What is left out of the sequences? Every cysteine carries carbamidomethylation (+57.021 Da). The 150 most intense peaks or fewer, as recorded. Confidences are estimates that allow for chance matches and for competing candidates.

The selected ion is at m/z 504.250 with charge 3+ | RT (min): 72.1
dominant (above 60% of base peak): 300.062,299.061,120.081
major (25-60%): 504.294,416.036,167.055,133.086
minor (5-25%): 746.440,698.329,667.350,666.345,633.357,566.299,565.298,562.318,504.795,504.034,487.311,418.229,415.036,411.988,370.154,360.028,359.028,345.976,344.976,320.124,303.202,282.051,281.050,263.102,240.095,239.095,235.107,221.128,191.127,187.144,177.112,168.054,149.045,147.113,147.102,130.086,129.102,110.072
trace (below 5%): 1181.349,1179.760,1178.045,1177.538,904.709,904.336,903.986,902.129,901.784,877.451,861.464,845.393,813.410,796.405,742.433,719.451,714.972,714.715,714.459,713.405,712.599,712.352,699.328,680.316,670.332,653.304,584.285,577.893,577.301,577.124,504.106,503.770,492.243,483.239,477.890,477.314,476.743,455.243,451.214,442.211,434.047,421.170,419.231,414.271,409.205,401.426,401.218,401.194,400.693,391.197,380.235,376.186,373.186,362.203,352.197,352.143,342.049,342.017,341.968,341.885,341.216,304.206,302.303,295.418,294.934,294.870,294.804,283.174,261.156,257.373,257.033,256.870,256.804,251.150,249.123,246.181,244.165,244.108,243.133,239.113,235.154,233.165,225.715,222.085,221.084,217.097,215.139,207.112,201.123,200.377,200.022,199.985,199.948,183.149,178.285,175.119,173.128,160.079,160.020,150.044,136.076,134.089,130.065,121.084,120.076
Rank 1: MTHLTNFTFDGVK
Assignment confidence: 99%
Molecular formula: C68H103N17O20S
Calculated mass: 1509.7286 Da
Explained intensity: 22%
Bond coverage: 10 of 12
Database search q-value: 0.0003
From protein: Translocase of outer mitochondrial membrane complex, subunit TOM40 (A0A0F7SJ14)
Position in protein: 70-82
Residues the ladder does not order: M1-H3
Explained peaks: 147.113 is y1 +K, 246.181 is y2 +V, 303.202 is y3 +G, 418.229 is y4 +D, 565.298 is y5 +F, 666.345 is y6 +T, 813.410 is y7 +F, 370.154 is b3 +MTH, 483.239 is b4 +L, 584.285 is b5 +T, 698.329 is b6 +N, 845.393 is b7 +F, 129.102 is y1-H2O, 130.086 is y1-NH3, 352.143 is b3-H2O, 680.316 is b6-H2O, 455.243 is a4, 670.332 is a6, 320.124 is int FDG, 352.197 is int THL, 421.170 is int TFDG, 110.072 is Imm-H, 120.081 is Imm-F, 121.084 is Imm-F isotope, 304.206 is y3 isotope, 419.231 is y4 isotope, 566.299 is y5 isotope, 667.350 is y6 isotope, 699.328 is b6 isotope
Apparently also in the isolation window: FDLASITNK, charge 2, m/z 504.77; its peaks: 261.156 is y2, 263.102 is b2, 362.203 is y3, 376.186 is b3, 562.318 is y5, 633.357 is y6, 746.440 is y7, 861.464 is y8

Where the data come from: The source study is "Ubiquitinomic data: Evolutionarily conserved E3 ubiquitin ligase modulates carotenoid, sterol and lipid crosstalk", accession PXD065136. Organism: Phaffia rhodozyma. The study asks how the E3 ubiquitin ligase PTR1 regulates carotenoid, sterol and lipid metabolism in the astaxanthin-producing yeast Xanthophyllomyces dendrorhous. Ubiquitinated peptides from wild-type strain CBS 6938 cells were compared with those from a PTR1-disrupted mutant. Experimental condition: strain: CBS 6938; material: cells; time: 12 h culture; extract: K-ε-GG ubiquitin remnant peptide enrichment. The proteins were cleaved with trypsin. Tandem mass spectra were obtained on Q Exactive HF-X by means of HCD fragmentation.